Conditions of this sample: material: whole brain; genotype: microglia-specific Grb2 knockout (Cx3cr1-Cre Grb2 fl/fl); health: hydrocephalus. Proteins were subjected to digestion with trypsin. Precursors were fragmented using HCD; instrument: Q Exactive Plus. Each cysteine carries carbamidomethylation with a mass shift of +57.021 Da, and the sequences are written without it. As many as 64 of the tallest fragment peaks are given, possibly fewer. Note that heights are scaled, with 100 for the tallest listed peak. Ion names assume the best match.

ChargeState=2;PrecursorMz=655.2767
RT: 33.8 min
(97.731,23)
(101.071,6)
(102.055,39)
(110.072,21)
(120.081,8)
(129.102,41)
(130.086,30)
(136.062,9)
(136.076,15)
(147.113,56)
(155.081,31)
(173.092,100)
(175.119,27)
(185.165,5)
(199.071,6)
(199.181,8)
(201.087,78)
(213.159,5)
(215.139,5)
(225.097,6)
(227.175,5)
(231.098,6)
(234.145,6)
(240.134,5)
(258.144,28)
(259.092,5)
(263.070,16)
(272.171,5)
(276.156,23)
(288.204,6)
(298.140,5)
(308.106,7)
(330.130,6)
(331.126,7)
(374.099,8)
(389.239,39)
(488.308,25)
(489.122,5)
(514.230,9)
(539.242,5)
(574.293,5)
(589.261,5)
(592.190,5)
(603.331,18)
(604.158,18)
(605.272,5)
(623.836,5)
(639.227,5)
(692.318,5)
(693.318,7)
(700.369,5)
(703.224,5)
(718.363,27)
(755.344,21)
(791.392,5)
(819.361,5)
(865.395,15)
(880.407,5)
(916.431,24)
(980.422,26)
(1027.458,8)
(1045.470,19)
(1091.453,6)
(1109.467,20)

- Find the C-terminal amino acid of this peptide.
  Lysine (K)

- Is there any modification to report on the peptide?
  Modified: yes (oxidation on M5).

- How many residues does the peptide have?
  11 residues long.

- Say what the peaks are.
  147.113 y1 +K, 276.156 y2 +E, 389.239 y3 +L, 488.308 y4 +V, 603.331 y5 +D, 718.363 y6 +D, 865.395 y7 +M(ox), 980.422 y8 +D, 1109.467 y9 +E, 201.087 b2 +AE, 330.130 b3 +E, 592.190 b5 +DM(ox), 129.102 y1-H2O, 130.086 y1-NH3, 258.144 y2-H2O, 1045.470 y9-CH4SO, 1091.453 y9-H2O, 173.092 a2, 185.165 internal-VL-CO, 213.159 internal-VL, 231.098 internal-EE-CO, 259.092 internal-EE, 263.070 internal-DM(ox), 102.055 immonium E

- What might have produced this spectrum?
    AEEDM(ox)DDVLEK (confidence 0.99)

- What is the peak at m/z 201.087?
  m/z 201.087: b2, the first 2 residues (AE), charge 1+.

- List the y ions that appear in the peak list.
  y1, y2, y3, y4, y5, y6, y7, y8 and y9.

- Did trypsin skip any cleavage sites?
  Missed sites: 0.

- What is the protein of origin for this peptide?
  Microtubule-associated protein 1B (Map1b, P14873), residues 997 to 1007.